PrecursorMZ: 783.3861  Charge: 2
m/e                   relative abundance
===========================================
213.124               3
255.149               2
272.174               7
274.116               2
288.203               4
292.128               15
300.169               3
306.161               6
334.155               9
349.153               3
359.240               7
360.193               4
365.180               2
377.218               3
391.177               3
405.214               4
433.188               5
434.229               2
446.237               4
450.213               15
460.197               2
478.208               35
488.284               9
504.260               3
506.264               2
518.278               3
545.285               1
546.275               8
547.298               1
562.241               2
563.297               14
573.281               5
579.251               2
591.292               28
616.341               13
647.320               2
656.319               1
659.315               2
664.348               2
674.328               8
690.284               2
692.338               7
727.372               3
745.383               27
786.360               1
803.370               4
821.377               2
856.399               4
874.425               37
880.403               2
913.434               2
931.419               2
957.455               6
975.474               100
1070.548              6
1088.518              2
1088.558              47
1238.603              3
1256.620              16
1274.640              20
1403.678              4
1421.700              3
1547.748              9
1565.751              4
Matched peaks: 288.203 -> y2 +IR, 359.240 -> y3 +A, 488.284 -> y4 +E, 616.341 -> y5 +Q, 745.383 -> y6 +E, 874.425 -> y7 +E, 975.474 -> y8 +T, 1088.558 -> y9 +L, 1274.640 -> y10 +W, 1421.700 -> y11 +F, 292.128 -> b3 +SGF, 478.208 -> b4 +W, 591.292 -> b5 +L, 692.338 -> b6 +T, 821.377 -> b7 +E, 727.372 -> y6-H2O, 957.455 -> y8-H2O, 1070.548 -> y9-H2O, 1256.620 -> y10-H2O, 1403.678 -> y11-H2O, 274.116 -> b3-H2O, 460.197 -> b4-H2O, 573.281 -> b5-H2O, 674.328 -> b6-H2O, 803.370 -> b7-H2O, 450.213 -> a4, 563.297 -> a5, 664.348 -> a6, 1565.751 -> prec, 272.174 -> int WL-CO, 300.169 -> int WL, 306.161 -> int FW-CO, 334.155 -> int FW, 391.177 -> int GFW, 504.260 -> int GFWL
First choice: SGFWLTEEQEAIR, probability 99%
Chemical formula: C70H104N18O23 | Protein: Acyl-CoA dehydrogenase (CCNA_02413, A0A0H3CC12) | Location: 2-14 | Taxon: Caulobacter vibrioides | Stretches of unproven order: S1-G2, I12-R13

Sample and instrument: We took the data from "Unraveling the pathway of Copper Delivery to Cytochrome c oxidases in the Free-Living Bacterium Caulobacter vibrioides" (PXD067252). The analysed material came from Caulobacter vibrioides NA1000. Sample details: strain: NA1000; material: whole cells. The protease here was trypsin. MS used: timsTOF Pro.